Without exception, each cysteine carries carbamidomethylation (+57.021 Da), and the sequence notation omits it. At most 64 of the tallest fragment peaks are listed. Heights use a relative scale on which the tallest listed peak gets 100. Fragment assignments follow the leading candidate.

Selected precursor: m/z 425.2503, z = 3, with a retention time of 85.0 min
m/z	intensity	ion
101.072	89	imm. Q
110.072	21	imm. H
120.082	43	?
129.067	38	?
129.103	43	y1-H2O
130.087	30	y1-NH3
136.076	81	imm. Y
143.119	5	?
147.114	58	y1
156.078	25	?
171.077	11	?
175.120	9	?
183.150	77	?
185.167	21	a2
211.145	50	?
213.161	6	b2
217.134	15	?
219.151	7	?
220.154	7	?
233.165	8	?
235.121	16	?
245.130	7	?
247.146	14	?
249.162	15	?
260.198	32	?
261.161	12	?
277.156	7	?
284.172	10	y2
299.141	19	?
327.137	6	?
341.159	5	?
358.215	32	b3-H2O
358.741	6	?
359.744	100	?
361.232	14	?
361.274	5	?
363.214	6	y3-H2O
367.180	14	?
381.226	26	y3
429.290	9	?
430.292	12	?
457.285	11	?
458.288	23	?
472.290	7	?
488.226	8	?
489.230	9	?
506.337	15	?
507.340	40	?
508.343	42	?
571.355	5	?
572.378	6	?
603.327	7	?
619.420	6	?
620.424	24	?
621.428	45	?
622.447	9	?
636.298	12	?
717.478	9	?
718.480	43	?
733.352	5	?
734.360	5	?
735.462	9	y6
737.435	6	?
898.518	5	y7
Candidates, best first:
1. VLYYLQLPHK | firm
Mods: none; Chemical formula: C63H96N14O14; Calculated mass: 1272.7230 Da; Matched intensity: 32%; From protein: Small ribosomal subunit protein uS11m (CAALFM_C601980CA, A0A1D8PPR6); Protein positions: 108-117; Species: Candida albicans; Order taken from the database: V1-L2, L5-L7

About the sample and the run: Species of origin: Candida albicans. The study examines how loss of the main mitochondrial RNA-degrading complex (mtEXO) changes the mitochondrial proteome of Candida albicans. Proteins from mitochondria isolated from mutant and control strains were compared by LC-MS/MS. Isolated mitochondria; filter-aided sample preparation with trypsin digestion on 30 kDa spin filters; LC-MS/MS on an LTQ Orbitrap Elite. The sample: material: isolated mitochondria; extract: FASP trypsin digest. The proteins had been digested by trypsin. Mass spectrometer: LTQ Orbitrap Elite. Fragmentation method: HCD.